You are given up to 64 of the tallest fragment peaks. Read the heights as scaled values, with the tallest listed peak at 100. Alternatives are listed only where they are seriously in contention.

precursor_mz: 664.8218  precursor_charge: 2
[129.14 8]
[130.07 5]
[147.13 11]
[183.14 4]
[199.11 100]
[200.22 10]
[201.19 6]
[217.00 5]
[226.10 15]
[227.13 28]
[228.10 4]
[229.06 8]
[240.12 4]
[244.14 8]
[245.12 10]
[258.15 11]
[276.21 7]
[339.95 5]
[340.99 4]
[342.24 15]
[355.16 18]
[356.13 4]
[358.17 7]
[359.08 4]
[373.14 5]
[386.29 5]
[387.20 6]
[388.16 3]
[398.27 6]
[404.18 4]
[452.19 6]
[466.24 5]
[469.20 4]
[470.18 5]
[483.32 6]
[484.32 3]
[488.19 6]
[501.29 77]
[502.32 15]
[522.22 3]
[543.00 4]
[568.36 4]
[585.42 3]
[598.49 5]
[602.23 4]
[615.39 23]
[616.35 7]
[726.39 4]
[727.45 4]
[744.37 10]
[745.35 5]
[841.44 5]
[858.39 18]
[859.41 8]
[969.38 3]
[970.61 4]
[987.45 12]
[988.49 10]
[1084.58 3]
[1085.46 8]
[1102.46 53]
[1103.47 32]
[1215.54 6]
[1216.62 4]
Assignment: LLDENENPQEK
Confidence: 0.99
Modifications: none
Share of listed intensity explained: 73%
Bond coverage: 10 of 10
Residues whose order the peaks leave open: none
Assigned peaks:
m/z 199.11: a2
m/z 501.29: y4
m/z 1102.46: y9
m/z 1103.47: y9 iso1
m/z 227.13: b2
m/z 615.39: y5
m/z 858.39: y7
m/z 342.24: b3
m/z 502.32: y4 iso1
m/z 987.45: y8
m/z 147.13: y1
m/z 258.15: y2-H2O
m/z 744.37: y6
m/z 988.49: y8 iso1
m/z 1085.46: y9-NH3
m/z 129.14: y1-H2O
m/z 859.41: y7 iso1
m/z 276.21: y2
m/z 616.35: y5 iso1
m/z 483.32: y4-H2O
m/z 1215.54: y10
m/z 387.20: y3-NH3
m/z 745.35: y6 iso1
m/z 841.44: y7-NH3
m/z 386.29: y3-H2O
m/z 404.18: y3
m/z 726.39: y6-H2O
m/z 1216.62: y10 iso1
m/z 568.36: b5-NH3
m/z 969.38: y8-H2O
m/z 585.42: b5

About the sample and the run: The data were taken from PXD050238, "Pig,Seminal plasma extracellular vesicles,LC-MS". Organism(s): Sus scrofa domesticus. Recorded for this sample: strain: Yorkshire; material: seminal plasma extracellular vesicles; extract: ultracentrifugation-isolated vesicles, urea lysis, FASP trypsin digest. The digesting enzyme was trypsin. Instrument: Orbitrap Fusion (fragmentation by HCD). Fragment m/z values are accurate only to about 0.5.